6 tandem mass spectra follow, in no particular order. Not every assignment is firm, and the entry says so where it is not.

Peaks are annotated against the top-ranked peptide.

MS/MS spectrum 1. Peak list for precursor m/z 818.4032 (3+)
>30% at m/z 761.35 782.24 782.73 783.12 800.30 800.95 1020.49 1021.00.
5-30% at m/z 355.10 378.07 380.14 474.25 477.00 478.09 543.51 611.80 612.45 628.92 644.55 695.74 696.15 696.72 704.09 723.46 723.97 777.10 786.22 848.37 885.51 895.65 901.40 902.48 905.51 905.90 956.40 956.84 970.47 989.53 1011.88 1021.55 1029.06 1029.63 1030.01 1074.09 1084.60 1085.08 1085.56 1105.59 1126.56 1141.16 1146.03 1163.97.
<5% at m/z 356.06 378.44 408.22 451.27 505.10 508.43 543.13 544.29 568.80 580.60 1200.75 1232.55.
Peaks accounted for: y3 at 378.07, y7(2+) at 408.22, b9(2+) at 451.27, b13(2+) at 628.92, b6 at 644.55, y21(3+) at 723.46, b15-H2O(2+) at 723.97, y22(3+) at 761.35, y15(2+) at 777.10, y17(2+) at 848.37, y8-NH3 at 885.51, b9 at 901.40, y18(2+) at 905.51, y19(2+) at 956.40, y9 at 989.53, y20(2+) at 1020.49, b21-H2O(2+) at 1029.63, b22(2+) at 1074.09, y21(2+) at 1084.60, b11 at 1085.56, y10 at 1126.56, y22(2+) at 1141.16
Match: TAIKETDAAIANGADSSPQLVAC(+57.02)K plus a sodium ion in place of a proton (+21.982 Da), site not determined
Confidence: high

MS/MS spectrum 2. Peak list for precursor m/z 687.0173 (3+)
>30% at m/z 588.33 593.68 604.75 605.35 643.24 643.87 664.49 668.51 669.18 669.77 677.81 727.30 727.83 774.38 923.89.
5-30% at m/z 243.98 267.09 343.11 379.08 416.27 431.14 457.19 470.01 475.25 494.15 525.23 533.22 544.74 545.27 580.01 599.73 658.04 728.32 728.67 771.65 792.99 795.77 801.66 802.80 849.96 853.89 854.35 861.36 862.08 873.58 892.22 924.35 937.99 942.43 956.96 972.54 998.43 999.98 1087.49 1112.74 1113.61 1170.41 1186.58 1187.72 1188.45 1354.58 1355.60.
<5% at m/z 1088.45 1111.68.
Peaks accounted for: y3-H2O at 343.11, b8(2+) at 431.14, y4-H2O at 457.19, y4 at 475.25, y5 at 588.33, b11(2+) at 593.68, y11(2+) at 599.73, b12(2+) at 643.24, b13-H2O(2+) at 677.81, b14-H2O(2+) at 727.30, y14(2+) at 771.65, y7 at 774.38, b15(2+) at 792.99, b16(2+) at 849.96, b8 at 861.36, y8 at 873.58, b18(2+) at 956.96, y9 at 972.54, b10 at 1087.49, b10 isotope at 1088.45, b11 at 1186.58, b11 isotope at 1187.72, b13-H2O at 1354.58, b13-NH3 at 1355.60
Match: AAM(+15.99)LDQTNPEVVSVLNN(+0.98)VK
Confidence: low
Next best: AAM(+15.99)LDQTNPEVVSVLN(+0.98)NVK (very low)

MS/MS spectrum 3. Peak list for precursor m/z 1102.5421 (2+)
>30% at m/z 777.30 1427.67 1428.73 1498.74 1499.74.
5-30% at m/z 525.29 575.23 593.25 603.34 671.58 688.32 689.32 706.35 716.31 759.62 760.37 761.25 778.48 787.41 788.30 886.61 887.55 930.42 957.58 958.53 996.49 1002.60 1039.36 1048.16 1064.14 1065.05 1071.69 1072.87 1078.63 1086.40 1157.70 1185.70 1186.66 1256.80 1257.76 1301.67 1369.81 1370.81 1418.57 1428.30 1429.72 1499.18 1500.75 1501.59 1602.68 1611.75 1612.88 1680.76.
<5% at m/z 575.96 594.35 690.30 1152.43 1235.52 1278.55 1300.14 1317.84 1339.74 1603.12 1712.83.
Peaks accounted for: y5 at 525.29, b5-H2O at 575.23, b5 at 593.25, b5 isotope at 594.35, b6-H2O at 688.32, b6-H2O isotope at 689.32, b6 at 706.35, b7-NH3 at 760.37, b7-NH3 isotope at 761.25, b7 at 777.30, b7 isotope at 778.48, y17(2+) at 930.42, y13 at 1427.67, y14 at 1498.74, y15 at 1611.75, y15 isotope at 1612.88, y16 at 1712.83
Match: SAE(+57.02)FTLAPDEYITALSAYGK
Confidence: very low

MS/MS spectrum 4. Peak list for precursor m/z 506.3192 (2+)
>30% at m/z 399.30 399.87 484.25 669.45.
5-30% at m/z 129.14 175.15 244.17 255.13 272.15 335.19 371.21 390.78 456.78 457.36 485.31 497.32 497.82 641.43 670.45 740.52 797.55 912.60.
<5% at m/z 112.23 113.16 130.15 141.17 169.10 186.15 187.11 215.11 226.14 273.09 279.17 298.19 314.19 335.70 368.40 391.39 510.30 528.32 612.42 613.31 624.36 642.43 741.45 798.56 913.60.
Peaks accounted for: nothing assigned
Match: no reliable match

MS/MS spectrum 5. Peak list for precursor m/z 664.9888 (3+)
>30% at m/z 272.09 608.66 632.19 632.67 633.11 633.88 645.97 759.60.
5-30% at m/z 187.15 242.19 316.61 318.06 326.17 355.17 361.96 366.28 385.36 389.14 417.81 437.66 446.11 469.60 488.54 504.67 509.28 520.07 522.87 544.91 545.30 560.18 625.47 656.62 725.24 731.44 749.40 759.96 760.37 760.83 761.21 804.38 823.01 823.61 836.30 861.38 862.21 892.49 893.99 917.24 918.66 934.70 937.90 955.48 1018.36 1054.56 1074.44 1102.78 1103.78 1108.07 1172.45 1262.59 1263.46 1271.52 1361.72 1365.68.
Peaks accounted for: y2 at 272.09, y5(2+) at 316.61, y6(2+) at 366.28, y3 at 385.36, b4 at 509.28, y8(2+) at 520.07, y4 at 545.30, y5 at 632.19, b12(2+) at 725.24, y6 at 731.44, b14(2+) at 861.38, y15-H2O(2+) at 918.66, b8 at 955.48, b10 at 1262.59, b10 isotope at 1263.46, b11 at 1361.72
Match: (+26.02)-LKQIEDSDFC(+57.02)VSC(+57.02)IPR
Confidence: moderate

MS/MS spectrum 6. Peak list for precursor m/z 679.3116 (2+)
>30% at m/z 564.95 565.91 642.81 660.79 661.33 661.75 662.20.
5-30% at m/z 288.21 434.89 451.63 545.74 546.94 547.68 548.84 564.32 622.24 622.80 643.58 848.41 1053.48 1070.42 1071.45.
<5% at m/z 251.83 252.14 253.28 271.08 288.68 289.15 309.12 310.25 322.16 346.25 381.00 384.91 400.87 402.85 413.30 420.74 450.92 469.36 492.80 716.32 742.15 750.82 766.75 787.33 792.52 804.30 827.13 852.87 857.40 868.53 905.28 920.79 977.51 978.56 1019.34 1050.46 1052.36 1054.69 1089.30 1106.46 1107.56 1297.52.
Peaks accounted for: b2 at 252.14, y2-NH3 at 271.08, y2 at 288.21, y9(2+) at 622.24, y6 at 848.41, y7 at 977.51, y7 isotope at 978.56, b8-H2O at 1052.36, b8-NH3 at 1053.48, b8 at 1070.42, b8 isotope at 1071.45, y8 at 1106.46
Match: NHEEE(+57.02)MKDLR
Confidence: moderate

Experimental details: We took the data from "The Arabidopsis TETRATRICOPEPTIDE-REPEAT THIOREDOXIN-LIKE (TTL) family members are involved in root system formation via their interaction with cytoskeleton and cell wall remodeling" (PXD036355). The sample derives from Arabidopsis thaliana. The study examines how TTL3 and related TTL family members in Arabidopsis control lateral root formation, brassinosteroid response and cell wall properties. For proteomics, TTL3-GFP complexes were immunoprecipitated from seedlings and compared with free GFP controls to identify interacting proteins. Two-week-old seedlings expressing TTL3-GFP or free GFP; anti-GFP microbead immunoprecipitation, SDC elution, reduction/alkylation, SP3 digestion, C18 stage-tip desalting; 50 cm PepMap C18 nanoLC on Orbitrap Fusion with CID and HCD ion-trap MS/MS. Cleavage enzyme: trypsin. Tandem mass spectra were obtained on Orbitrap Fusion. Low-resolution MS/MS; allow 0.5 m/z on fragment masses.